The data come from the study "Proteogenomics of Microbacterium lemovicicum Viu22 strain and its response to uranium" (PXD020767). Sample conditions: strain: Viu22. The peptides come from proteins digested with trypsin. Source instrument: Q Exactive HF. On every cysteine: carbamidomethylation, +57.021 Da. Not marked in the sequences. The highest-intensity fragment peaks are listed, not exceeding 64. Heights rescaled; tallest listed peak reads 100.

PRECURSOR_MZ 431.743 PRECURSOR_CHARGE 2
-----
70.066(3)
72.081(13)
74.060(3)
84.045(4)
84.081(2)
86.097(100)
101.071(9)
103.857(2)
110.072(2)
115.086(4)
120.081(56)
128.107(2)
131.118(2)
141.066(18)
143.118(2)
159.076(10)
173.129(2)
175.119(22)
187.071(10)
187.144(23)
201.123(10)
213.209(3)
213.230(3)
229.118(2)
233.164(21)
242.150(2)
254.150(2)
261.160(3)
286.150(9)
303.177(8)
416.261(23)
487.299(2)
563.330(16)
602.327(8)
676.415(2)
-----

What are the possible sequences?
ADLFLQR
Est. probability: 99%
Runners-up: -

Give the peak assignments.
86.10 immonium L/I | 120.08 immonium F | 416.26 y3 | 175.12 y1 | 233.16 int(LF-28) | 563.33 y4 | 159.08 a2 | 201.12 int(DL-28) | 187.07 b2 | 286.15 y2-17 | 101.07 immonium Q | 303.18 y2 | 84.05 immonium Q-17 | 261.16 int(LF) | 242.15 int(LQ) | 229.12 int(DL) | 676.42 y5

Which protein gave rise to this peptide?
Glutamate--tRNA ligase (gltX, A0A147F7E1, Microbacterium testaceum), residues 276 to 282.

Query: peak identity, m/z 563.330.
The peak at m/z 563.330 is assigned to y4, which represents the last 4 residues (FLQR), charge 1+.

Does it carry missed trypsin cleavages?
No missed sites.